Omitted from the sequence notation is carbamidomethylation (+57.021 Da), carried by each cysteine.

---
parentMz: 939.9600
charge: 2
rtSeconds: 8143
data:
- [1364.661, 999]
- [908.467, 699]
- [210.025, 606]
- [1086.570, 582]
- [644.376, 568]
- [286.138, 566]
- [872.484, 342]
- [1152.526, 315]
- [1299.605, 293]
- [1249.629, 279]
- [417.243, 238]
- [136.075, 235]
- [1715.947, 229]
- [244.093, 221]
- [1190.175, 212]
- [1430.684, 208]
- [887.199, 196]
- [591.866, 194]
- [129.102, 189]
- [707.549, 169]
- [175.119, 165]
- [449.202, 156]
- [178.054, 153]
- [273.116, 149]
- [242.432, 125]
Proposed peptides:
1. ASNELDYDVLDGAVELR (prob. 0.99)
Modified residues: none | Matched intensity: 54% | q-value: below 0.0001 | Residues the ladder does not order: A1-N3, E4-L5, D8-V9, L10-D11, G12-V14, E15-L16
Explained peaks: imm(Y) = 136.075; y1 = 175.119; int(NE) = 244.093; b3 = 273.116; int(LDG) = 286.138; y3 = 417.243; y6 = 644.376; y8 = 872.484; y10 = 1086.570; y11 = 1249.629; y12 = 1364.661

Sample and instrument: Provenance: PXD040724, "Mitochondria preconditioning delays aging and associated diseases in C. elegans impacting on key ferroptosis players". This one is from Caenorhabditis elegans. Recorded for this sample: material: whole worms; extract: tryptic digest of worm lysate. Proteins were digested with trypsin. For these measurements the instrument was Q Exactive.